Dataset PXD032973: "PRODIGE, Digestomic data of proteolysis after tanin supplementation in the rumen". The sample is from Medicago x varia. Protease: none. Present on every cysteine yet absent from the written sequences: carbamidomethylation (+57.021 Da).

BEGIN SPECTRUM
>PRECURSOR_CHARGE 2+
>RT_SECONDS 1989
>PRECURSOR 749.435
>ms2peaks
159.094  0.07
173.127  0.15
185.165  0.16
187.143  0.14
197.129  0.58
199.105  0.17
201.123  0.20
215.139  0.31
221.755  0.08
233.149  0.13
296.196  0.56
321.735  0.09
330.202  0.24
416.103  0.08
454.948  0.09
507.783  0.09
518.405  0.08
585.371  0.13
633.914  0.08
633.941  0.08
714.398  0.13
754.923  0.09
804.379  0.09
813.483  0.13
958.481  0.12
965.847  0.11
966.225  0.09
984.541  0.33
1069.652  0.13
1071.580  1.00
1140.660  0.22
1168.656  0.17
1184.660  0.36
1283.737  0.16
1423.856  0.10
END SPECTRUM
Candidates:
1. LTVISGNVERVPTL, 99%
Elemental formula: C66H116N18O21
Share of listed intensity explained: 71%
Cleavages seen: 8 of 13
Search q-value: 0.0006
Residues whose order the peaks leave open: L1-T2, G6-N7, V8-E9, R10-V11, T13-L14
Matched peaks:
mz,ion
173.127,int. TV-CO
187.143,a2+
197.129,b2-H2O+
199.105,int. PT
201.123,int. TV
215.139,b2+
233.149,y2+
296.196,b3-H2O+
330.202,y3+
585.371,y5+
813.483,y7+
984.541,y9+
1071.580,y10+
1168.656,b11+
1184.660,y11+
1283.737,y12+